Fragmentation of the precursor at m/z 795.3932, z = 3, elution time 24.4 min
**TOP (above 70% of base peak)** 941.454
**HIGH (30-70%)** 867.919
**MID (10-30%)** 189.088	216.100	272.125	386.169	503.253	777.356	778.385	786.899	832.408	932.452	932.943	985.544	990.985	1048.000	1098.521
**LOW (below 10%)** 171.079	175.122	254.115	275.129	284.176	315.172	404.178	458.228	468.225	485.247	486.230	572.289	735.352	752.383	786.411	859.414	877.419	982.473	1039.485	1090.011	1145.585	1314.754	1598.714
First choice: STTNVFAC[Carbamidomethyl]SDRPTVIYSSNHK
Posterior probability: 99%
Molecular formula: C101H158N30O35S
Calculated monoisotopic mass: 2383.1227 Da
Precursor mass error: +14.7 ppm
Bonds covered: 12 of 20
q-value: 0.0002
Source protein: DNA damage-binding protein 1 (DDB1, Q16531)
Protein positions: 645-665
Organism: Homo sapiens
Neutral mass: 2383.158 Da
Specificity: one end was not made by the enzyme
Assignments: 941.454 (y(16) 2+), 867.919 (y(15) 2+), 932.943 (y(16)-NH3 2+), 832.408 (y(14) 2+), 990.985 (y(17) 2+), 1048.000 (y(18) 2+), 1098.521 (y(19) 2+), 216.100 (internal TN), 272.125 (b(3)-H2O), 503.253 (b(5)), 189.088 (b(2)), 932.452 (y(16)-H2O 2+), 386.169 (b(4)-H2O), 404.178 (b(4)), 735.352 (y(6)), 859.414 (y(15)-NH3 2+), 284.176 (y(2)), 752.383 (y(13) 2+), 171.079 (b(2)-H2O), 572.289 (y(5)), 468.225 (y(4)-NH3), 485.247 (y(4)), 1090.011 (y(19)-NH3 2+), 1039.485 (y(18)-NH3 2+), 982.473 (y(17)-NH3 2+), 1145.585 (y(10))

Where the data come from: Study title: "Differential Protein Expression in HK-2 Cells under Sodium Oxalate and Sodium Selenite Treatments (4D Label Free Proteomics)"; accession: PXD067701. This sample is of Homo sapiens origin. Sample details: strain: HK-2; material: cells. Proteins were cut into peptides with trypsin. Spectra from Q Exactive, fragmentation method HCD.